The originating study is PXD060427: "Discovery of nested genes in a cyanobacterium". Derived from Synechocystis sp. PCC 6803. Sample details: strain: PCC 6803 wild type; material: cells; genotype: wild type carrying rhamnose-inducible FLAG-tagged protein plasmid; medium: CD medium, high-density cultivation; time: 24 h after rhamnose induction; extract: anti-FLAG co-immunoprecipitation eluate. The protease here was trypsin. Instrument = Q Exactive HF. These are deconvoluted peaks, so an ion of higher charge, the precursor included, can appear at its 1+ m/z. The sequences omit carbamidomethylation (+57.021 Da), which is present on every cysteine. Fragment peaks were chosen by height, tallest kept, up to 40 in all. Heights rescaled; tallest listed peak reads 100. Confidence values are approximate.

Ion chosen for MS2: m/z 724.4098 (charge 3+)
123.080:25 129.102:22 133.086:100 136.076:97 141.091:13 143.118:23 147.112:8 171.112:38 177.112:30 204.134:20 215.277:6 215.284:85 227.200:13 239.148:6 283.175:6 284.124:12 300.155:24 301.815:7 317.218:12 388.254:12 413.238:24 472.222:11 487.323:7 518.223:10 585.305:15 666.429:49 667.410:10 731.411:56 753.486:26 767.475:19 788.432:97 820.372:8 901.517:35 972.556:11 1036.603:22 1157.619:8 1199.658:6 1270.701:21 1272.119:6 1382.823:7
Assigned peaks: y1 at 147.112, y2 at 204.134, y3 at 317.218, y4 at 388.254, y5 at 487.323, y7 at 731.411, y8 at 788.432, y9 at 901.517, y10 at 972.556, b2 at 171.112, b3 at 300.155, b4 at 413.238, b7 at 753.486, b10 at 1036.603, b11 at 1199.658, b12 at 1270.701, y1-H2O at 129.102, y7-CH4SO at 667.410, a2 at 143.118, PAD internal at 284.124, PADYA internal at 518.223, PM[Oxidation]VAIG internal at 585.305, imm. Y at 136.076
Candidates, best first:
- VAELVKLPADYAIGPM[Oxidation]VAIGK	confident
Modifications: oxidation on M16
Monoisotopic mass: 2170.2072 Da
Mass error: +0.2 ppm
Matched intensity: 60%
Bonds covered: 14 of 20
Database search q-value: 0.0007
Protein match: Protein DrgA (drgA, Q55233)
Neutral mass: 2170.208 Da
Order taken from the database: V1-A2, V5-L7, P8-D10, P15-M16